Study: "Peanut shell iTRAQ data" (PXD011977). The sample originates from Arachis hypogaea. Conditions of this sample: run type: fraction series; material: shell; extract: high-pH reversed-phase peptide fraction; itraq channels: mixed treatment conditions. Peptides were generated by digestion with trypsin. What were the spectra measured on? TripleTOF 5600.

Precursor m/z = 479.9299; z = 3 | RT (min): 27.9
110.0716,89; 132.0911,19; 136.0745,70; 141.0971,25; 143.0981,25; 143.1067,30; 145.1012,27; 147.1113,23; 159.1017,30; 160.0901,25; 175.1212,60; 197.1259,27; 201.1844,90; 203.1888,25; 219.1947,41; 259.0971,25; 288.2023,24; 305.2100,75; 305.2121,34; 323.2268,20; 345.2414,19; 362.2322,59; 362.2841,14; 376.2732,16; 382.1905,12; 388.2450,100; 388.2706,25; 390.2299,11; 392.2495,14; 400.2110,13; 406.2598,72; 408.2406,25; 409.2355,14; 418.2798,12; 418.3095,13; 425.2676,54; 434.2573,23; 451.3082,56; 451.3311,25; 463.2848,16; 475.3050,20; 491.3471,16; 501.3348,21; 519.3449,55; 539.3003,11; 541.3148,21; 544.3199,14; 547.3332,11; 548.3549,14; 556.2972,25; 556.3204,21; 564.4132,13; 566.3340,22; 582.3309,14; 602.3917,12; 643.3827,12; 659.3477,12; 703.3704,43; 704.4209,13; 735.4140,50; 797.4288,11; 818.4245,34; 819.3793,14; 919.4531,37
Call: (+304.21)-TLTDFMHLR
Conf.: 99%
Chemical formula: C57[13C]7H104N17[15N]O17S | Mass error: -5.1 ppm | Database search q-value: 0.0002 | Neutral mass: 1436.768 Da
Ions assigned:
m/z 110.0716: immonium H
m/z 175.1212: y1
m/z 288.2023: y2
m/z 305.2121: intact tag
m/z 382.1905: internal MHL
m/z 406.2598: b1
m/z 408.2406: y3-NH3
m/z 425.2676: y3
m/z 491.3471: a2
m/z 501.3348: b2-H2O
m/z 519.3449: b2
m/z 556.2972: y4
m/z 602.3917: b3-H2O
m/z 703.3704: y5
m/z 735.4140: b4
m/z 919.4531: y7